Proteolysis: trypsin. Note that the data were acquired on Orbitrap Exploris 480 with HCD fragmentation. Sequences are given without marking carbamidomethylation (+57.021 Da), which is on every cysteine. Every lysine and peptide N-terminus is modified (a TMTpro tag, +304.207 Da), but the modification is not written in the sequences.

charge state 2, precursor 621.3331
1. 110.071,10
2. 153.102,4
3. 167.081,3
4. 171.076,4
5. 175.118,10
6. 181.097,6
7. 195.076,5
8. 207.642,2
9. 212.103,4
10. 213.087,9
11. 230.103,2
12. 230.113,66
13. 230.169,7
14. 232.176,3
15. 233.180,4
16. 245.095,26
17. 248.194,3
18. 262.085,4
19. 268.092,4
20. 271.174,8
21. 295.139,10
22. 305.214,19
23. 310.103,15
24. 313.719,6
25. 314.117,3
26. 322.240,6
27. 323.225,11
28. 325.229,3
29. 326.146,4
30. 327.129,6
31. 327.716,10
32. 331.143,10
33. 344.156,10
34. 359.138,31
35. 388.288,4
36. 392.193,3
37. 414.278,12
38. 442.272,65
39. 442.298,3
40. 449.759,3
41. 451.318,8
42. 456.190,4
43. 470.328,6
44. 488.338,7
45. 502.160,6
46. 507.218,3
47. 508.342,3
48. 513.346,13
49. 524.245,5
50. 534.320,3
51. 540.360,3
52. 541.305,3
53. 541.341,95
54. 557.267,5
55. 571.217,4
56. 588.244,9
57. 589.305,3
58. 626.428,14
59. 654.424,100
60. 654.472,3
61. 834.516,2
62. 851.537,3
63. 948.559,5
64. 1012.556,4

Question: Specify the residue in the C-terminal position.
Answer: The residue is asparagine (N).

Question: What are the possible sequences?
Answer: HVIPM[Oxidation]NPN, 90%; or HVIP[Oxidation]MNPN, 5%

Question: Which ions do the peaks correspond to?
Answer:
m/z 110.071: Imm-H
m/z 212.103: y2-H2O
m/z 213.087: y2-NH3
m/z 230.113: y2
m/z 245.095: int PM[Oxidation]
m/z 262.085: int M[Oxidation]N
m/z 305.214: cleaved tag
m/z 326.146: y3-H2O
m/z 327.129: y3-NH3
m/z 344.156: y3
m/z 359.138: int PM[Oxidation]N
m/z 414.278: a1
m/z 442.272: b1
m/z 449.759: b5++
m/z 456.190: int PM[Oxidation]NP
m/z 513.346: a2
m/z 524.245: y5-CH4SO
m/z 541.341: b2
m/z 571.217: y5-NH3
m/z 588.244: y5
m/z 626.428: a3
m/z 654.424: b3
m/z 834.516: b5-CH4SO
m/z 948.559: b6-CH4SO
m/z 1012.556: b6

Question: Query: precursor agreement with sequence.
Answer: The theoretical value, m/z 621.3352, yields a relative error of -3.4 ppm.